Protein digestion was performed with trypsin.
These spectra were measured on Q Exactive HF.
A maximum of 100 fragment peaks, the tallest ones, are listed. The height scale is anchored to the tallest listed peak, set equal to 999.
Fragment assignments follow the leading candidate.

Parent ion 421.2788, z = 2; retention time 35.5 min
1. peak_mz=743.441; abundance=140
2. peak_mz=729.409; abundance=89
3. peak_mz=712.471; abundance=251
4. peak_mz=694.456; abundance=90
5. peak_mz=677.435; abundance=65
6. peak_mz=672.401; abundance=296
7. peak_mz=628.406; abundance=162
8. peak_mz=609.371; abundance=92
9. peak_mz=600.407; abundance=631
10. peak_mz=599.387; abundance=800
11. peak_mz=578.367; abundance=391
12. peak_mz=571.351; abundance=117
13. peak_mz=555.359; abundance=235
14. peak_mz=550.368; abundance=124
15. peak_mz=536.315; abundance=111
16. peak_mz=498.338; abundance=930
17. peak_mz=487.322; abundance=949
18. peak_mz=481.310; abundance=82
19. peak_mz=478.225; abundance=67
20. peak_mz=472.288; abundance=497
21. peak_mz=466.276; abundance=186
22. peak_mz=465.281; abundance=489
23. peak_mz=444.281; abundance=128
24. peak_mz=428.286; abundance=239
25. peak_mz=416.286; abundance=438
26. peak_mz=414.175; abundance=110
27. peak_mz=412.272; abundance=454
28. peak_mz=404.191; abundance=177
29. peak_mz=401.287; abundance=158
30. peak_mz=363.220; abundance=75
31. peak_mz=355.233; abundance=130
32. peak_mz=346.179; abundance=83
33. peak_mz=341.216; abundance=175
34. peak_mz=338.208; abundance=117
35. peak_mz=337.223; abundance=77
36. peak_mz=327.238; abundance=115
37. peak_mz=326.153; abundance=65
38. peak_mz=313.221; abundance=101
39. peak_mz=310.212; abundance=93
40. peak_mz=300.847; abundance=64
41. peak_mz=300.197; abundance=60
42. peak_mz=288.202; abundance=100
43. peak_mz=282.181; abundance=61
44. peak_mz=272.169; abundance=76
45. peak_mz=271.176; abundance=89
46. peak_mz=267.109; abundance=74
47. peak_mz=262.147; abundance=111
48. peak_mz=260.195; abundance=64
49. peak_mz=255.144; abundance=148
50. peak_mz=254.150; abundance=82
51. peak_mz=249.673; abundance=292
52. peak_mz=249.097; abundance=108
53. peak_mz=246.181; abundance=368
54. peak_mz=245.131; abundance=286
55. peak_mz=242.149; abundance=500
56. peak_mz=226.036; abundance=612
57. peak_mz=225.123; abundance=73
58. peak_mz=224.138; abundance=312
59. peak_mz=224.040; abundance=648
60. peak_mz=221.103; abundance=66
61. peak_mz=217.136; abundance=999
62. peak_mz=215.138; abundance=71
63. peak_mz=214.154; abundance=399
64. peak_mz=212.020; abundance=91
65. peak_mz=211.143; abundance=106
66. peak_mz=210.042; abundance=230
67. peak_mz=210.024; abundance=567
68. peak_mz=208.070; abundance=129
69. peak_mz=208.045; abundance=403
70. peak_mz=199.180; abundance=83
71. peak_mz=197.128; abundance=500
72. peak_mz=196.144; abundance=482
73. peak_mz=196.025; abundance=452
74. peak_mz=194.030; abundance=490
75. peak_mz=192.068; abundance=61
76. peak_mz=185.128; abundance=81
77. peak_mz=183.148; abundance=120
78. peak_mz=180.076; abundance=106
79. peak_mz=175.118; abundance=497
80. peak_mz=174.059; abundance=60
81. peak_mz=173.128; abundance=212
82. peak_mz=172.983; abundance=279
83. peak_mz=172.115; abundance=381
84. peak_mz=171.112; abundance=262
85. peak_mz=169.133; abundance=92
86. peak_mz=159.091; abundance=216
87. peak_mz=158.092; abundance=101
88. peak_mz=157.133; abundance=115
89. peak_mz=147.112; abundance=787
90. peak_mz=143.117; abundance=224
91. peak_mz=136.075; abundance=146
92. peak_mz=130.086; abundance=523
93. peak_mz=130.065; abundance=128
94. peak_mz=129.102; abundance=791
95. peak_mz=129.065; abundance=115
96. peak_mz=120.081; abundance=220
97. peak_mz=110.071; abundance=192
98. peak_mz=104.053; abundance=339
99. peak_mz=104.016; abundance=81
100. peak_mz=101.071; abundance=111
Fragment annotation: 487.322 -> y5, 129.102 -> y1-H2O, 147.112 -> y1, 600.407 -> y6, 130.086 -> y1-NH3, 242.149 -> b2, 465.281 -> b5-H2O, 412.272 -> p-H2O²⁺, 416.286 -> y4, 214.154 -> a2, 578.367 -> b6-H2O, 246.181 -> y2, 224.138 -> b2-H2O, 341.216 -> internal AGLV, 355.233 -> b3, 338.208 -> b3-NH3, 327.238 -> a3, 101.071 -> a1, 337.223 -> b3-H2O, 225.123 -> b2-NH3, 677.435 -> b7-H2O
Peptide: QLIAGLVK
ID confidence: 95%
PTMs: none
Formula: C39H72N10O10
Error: -0.3 ppm
Bond coverage: 5 of 7
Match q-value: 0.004
Measured neutral mass: 840.543 Da
Order not shown by the fragments: Q1-L2, G5-L6
Apparently also in the isolation window: MLTPIIR/2 at m/z 422.26, with 175.118 -> y1, 245.131 -> b2, 288.202 -> y2, 346.179 -> b3, 401.287 -> y3, 498.338 -> y4, 599.387 -> y5, 712.471 -> y6